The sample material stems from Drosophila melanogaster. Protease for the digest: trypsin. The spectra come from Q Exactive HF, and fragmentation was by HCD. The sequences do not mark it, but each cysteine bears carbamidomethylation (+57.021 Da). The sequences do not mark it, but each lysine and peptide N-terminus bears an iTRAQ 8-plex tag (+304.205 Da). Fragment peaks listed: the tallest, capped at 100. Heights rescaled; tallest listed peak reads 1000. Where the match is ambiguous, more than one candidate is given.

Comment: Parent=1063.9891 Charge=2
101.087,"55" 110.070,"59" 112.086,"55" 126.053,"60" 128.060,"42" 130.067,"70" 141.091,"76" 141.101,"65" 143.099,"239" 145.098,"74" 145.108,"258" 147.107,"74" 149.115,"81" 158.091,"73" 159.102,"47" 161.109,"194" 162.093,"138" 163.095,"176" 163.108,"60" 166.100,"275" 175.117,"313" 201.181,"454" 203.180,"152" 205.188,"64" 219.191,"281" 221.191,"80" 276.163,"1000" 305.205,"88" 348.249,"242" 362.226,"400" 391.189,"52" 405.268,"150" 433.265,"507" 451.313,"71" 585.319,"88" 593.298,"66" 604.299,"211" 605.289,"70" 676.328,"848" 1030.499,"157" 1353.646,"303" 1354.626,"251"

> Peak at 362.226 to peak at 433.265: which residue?
The distance between the peaks is 71.039, which fits the residue mass of alanine (A), 71.037.

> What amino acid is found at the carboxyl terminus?
Arginine, i.e. R.

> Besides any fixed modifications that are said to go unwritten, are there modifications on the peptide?
Yes. The peptide carries the following: phosphorylation on T4.

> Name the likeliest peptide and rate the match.
GACT[Phospho]PPEPITDVNDTR (confidence 0.99)

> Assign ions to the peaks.
  276.16 y2
  676.33 b4-H3PO4
  433.27 b2
  362.23 b1
  175.12 y1
  1353.65 y12
  604.30 y5
  1030.50 y9
  405.27 a2
  158.09 y1-NH3
  593.30 b3
  112.09 Imm-R-NH3
  391.19 y3

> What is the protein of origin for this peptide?
Ubiquitin carboxyl-terminal hydrolase puf (puf, Q9VC56), residues 3834 to 3849.